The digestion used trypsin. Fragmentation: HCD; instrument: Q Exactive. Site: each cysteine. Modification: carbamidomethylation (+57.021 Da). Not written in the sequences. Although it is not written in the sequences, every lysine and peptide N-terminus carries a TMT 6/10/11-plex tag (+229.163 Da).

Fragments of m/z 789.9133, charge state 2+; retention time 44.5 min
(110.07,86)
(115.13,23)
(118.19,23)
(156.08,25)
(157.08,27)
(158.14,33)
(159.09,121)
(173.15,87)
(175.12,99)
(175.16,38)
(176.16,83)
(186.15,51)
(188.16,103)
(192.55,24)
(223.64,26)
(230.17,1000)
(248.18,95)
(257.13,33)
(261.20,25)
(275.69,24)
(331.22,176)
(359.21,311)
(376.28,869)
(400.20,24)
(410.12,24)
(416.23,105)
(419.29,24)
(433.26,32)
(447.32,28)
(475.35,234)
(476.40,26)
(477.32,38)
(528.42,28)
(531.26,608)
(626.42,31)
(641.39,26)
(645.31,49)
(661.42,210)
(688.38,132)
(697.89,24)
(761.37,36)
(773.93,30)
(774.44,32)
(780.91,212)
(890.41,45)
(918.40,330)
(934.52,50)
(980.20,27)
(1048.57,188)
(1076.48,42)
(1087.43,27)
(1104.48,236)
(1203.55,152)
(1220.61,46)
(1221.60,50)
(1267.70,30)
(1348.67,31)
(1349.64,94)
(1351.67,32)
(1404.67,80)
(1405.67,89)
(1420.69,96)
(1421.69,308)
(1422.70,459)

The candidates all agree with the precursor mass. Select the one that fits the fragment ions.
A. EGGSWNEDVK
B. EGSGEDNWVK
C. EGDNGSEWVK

It is C, EGDNGSEWVK.

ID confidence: very high
Assignments:
159.09  immonium W
230.17  tag ion
331.22  a1+
359.21  b1+
376.28  y1+
416.23  b2+
475.35  y2+
531.26  b3+
645.31  b4+
661.42  y3+
780.91  precursor-H2O++
890.41  a7+
918.40  b7+
934.52  y6+
1048.57  y7+
1104.48  b8+
1203.55  b9+
1220.61  y9+